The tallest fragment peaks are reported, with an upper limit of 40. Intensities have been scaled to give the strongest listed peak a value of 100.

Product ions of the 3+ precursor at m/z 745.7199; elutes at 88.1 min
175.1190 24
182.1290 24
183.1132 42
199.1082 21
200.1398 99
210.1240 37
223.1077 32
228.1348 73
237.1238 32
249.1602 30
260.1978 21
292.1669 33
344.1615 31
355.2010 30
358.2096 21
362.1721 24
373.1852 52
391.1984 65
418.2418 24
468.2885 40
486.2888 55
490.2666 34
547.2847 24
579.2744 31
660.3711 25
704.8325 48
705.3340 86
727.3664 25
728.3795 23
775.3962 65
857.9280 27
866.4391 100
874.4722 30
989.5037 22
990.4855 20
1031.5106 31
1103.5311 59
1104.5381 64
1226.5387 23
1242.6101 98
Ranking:
1) QVYIPTYKPNPNQISSSNGK	90%
Modifications: none; Formula: C99H155N27O32; Error: +2.1 ppm; Explained intensity: 43%; Backbone bonds with an ion: 6 of 19; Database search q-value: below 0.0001; Protein match: Metastasis-associated protein MTA3 (Mta3, Q924K8); Location: 335-354; Observed mass: 2234.138 Da; Residues whose order the peaks leave open: Q1-V2, P5-K8, P9-N10, P11-I14, S15-K20
Explained peaks:
y6 579.2744
y10 1031.5106
y12 1242.6101
y16²⁺ 866.4391
b2 228.1348
b3 391.1984
y16-NH3²⁺ 857.9280
b2-H2O 210.1240
b3-H2O 373.1852
a2 200.1398
int PTY-H2O 344.1615
int PTY 362.1721
int PTYK 490.2666
Probably mixed in: AGTGVDNVDLEAATR, charge 2, m/z 744.87; its peaks: y1 175.1190, y4 418.2418, y5 547.2847, y6 660.3711, y7 775.3962, y10 1103.5311

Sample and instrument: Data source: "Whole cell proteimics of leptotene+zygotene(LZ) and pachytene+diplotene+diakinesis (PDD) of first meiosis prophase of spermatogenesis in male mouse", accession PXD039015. The origin of the sample is Mus musculus. Proteolysis was carried out with trypsin. Spectra from Q Exactive Plus, fragmentation method HCD.